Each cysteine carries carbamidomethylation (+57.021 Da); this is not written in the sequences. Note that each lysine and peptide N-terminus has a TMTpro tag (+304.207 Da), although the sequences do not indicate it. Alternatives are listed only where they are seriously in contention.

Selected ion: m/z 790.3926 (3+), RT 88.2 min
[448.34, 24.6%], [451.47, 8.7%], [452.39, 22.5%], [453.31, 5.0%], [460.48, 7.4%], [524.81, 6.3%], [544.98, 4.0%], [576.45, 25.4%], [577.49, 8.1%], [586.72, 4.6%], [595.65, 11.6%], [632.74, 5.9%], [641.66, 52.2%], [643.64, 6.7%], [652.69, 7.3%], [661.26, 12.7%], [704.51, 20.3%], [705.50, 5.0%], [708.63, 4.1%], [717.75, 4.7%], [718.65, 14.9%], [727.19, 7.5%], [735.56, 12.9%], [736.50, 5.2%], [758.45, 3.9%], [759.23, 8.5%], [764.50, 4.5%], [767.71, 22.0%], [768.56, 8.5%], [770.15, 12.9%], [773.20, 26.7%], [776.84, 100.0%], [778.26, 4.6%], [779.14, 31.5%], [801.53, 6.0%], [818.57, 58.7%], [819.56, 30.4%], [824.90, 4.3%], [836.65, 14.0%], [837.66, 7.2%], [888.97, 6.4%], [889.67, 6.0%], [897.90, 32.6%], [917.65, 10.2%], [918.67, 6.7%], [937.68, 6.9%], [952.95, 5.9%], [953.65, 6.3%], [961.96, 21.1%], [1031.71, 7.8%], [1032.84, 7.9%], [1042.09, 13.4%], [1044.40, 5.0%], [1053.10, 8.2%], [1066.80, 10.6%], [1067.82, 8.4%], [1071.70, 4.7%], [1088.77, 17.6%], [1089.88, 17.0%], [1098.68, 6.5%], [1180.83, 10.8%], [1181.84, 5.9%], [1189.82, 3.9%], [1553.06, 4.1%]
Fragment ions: 776.84: b11^2; 818.57: y6; 641.66: b8^2; 897.90: b13^2; 819.56: y6 13C; 576.45: y4; 448.34: y3; 452.39: b1; 767.71: y13^2 or b11-18^2; 961.96: b14^2; 704.51: y5; 1088.77: y9; 836.65: b4; 735.56: b3; 661.26: b9-18^2; 595.65: y10^2; 1180.83: b7; 1066.80: b6; 917.65: y7; 1067.82: b6 13C; 577.49: y4 13C; 1032.84: b15-18^2; 1031.71: y8; 727.19: b10^2; 652.69: y11^2; 837.66: b4 13C; 937.68: b5; 918.67: y7 13C; 643.64: y11-18^2; 801.53: y6-17; 1181.84: b7 13C; 736.50: b3 13C; 705.50: y5 13C; 453.31: b1 13C; 1071.70: y9-17; 544.98: y9^2; 1189.82: y10
Top candidate: FPWTTENTGNVNQQCIR
Match confidence: confident, 99%
Modifications: only the fixed ones
Chemical formula: C96[13C]7H158N28[15N]2O32S
Theoretical neutral mass: 2368.1555 Da
Matched intensity: 72%
Cleavages seen: 13 of 16
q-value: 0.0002
Source protein: cGMP-specific 3',5'-cyclic phosphodiesterase (PDE5A, O76074)
Protein positions: 433-449

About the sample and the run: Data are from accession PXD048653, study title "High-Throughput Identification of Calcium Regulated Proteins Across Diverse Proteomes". The sample under study is from Homo sapiens. The sample: strain: HEK293T; material: cell lysate, soluble fraction after heating; treatment: thermal gradient 42-62 °C (PISA). Proteolysis was carried out with trypsin. Acquired on Orbitrap Eclipse with CID. Fragment masses are of low resolution, good to about 0.5 m/z.